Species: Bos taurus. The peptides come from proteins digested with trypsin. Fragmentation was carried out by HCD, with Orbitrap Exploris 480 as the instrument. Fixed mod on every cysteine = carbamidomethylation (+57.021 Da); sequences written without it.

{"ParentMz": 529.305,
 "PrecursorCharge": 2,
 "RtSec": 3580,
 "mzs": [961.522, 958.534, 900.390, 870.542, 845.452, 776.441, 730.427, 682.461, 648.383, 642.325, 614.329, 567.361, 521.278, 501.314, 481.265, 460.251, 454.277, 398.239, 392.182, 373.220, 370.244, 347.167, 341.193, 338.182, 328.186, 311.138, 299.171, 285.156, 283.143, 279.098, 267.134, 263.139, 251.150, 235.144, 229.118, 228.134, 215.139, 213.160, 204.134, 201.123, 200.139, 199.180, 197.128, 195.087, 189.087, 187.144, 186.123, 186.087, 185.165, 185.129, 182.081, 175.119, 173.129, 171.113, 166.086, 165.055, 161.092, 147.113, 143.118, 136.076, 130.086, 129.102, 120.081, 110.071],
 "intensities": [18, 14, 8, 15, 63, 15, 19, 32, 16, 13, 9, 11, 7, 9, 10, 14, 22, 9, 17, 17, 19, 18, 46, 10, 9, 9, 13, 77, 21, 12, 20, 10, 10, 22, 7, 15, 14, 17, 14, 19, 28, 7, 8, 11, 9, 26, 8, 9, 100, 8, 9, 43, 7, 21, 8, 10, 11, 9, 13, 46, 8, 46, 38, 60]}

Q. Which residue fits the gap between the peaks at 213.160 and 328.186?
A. The residue matching the gap of 115.026 is aspartate (D), residue mass 115.027.

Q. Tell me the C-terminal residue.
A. Lysine [K].

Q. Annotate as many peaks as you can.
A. y1+ +K (147.113), y2+ +G (204.134), y3+ +H (341.193), y4+ +L (454.277), y5+ +I (567.361), y6+ +Y (730.427), y7+ +D (845.452), y8+ +I (958.534), b2+ +VI (213.160), b3+ +D (328.186), y1-H2O+ (129.102), y1-NH3+ (130.086), y2-H2O+ (186.123), a2+ (185.165), internal IDY (392.182), immonium H (110.071), immonium Y (136.076)

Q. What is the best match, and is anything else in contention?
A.
1. VIDYILHGK (prob. 99%)

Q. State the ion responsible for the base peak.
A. m/z 185.165 is assigned as a2+, that is, the first 2 residues (VI), charge 1+, minus CO.

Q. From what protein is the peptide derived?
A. Rod cGMP-specific 3',5'-cyclic phosphodiesterase subunit alpha (PDE6A, P11541), residues 318 to 326 (not unique: other genes encoding it, 1).

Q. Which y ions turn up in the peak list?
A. y1, y2, y3, y4, y5, y6, y7 and y8.

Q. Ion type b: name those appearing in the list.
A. b2 and b3.